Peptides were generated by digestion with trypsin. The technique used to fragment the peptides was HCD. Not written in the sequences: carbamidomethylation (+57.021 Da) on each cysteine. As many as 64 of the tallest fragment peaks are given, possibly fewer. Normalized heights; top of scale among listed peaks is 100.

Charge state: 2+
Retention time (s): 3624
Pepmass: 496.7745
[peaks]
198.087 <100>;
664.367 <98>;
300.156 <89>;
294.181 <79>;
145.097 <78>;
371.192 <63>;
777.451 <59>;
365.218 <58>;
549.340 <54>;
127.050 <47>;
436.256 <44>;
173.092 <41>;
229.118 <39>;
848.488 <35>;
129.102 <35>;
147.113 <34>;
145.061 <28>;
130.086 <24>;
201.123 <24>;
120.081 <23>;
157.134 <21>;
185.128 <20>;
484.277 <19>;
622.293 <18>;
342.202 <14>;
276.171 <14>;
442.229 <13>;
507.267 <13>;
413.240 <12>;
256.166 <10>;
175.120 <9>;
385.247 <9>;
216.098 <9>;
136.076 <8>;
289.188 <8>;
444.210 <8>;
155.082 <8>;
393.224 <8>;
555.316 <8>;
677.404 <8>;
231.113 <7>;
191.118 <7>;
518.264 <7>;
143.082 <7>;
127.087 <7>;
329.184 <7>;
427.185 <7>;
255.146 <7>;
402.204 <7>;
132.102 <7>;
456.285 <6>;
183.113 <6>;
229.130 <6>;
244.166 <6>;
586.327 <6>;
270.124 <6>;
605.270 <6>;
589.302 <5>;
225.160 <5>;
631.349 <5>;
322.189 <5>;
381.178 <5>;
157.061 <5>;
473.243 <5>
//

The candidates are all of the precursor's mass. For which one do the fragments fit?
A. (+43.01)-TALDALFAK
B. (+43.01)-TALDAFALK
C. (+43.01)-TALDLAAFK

(+43.01)-TALDLAAFK, choice C.

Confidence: secure, 99%
Annotation: y1 (147.113) | y2 (294.181) | y3 (365.218) | y4 (436.256) | y5 (549.340) | y6 (664.367) | y7 (777.451) | y8 (848.488) | b1 (145.061) | b2 (216.098) | b3 (329.184) | b4 (444.210) | y1-H2O (129.102) | y1-NH3 (130.086) | y2-H2O (276.171) | b2-H2O (198.087) | internal AA (143.082) | internal AL-CO (157.134) | internal AL (185.128) | internal LD-CO (201.123) | internal LD (229.118) | internal LAA (256.166) | internal ALD (300.156) | internal LDL (342.202) | internal DLAA (371.192) | internal ALDL (413.240) | immonium F (120.081)